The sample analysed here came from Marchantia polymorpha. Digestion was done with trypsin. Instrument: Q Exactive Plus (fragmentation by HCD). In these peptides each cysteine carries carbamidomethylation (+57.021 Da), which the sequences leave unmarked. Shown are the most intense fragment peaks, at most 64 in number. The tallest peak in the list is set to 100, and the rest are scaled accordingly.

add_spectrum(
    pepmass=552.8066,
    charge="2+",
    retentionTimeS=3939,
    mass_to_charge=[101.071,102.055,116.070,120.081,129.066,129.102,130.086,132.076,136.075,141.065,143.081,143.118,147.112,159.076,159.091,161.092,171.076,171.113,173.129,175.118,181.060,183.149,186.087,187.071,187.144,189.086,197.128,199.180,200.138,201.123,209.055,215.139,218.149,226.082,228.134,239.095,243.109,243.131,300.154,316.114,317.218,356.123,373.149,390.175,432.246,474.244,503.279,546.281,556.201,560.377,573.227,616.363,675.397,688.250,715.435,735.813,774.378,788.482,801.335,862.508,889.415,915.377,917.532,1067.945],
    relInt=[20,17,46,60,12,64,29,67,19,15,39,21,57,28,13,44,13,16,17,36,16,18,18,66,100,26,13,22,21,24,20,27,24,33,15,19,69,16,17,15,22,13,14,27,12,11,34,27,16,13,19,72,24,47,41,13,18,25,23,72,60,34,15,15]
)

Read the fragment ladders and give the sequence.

The precursor at m/z 552.8066, charge 2+, has a neutral mass of 1103.599 Da.

The y-ion series, read from the C-terminus, with a start of 19.018 (water plus a proton):
y1 147.112: +128.094 = K
y2 218.149: +71.037 = A
y3 317.218: +99.069 = V
y4 432.246: +115.028 = D
y5 503.279: +71.033 = A
y6 616.363: +113.084 = L/I
y7 715.435: +99.072 = V
y8 862.508: +147.073 = F
Interval from the last y ion to the full peptide (MH+): 242.10 = a gap that fits N + Q (order open)

b ladder, starting at 1.007 for a proton, read from the N-terminus:
b2 243.109: +242.102 = a gap that fits N + Q (order open)
b3 390.175: +147.066 = F

These steps get as far as {242.102}FVLADVAK, leaving the gaps open. I and L are not distinguished.

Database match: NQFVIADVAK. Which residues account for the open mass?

NQ weighs 242.102, for the gap of 242.102.
Calculated mass 1103.598 Da; observed 1103.599 Da.

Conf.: 99%
Ion assignments: imm(Q) at 101.071 | imm(F) at 120.081 | y1-H2O at 129.102 | y1-NH3 at 130.086 | y1 at 147.112 | y2-H2O at 200.138 | y2-NH3 at 201.123 | y2 at 218.149 | b2-NH3 at 226.082 | b2 at 243.109 | internal IAD at 300.154 | y3 at 317.218 | b3-NH3 at 373.149 | b3 at 390.175 | y4 at 432.246 | y5 at 503.279 | y6 at 616.363 | y7 at 715.435 | y8 at 862.508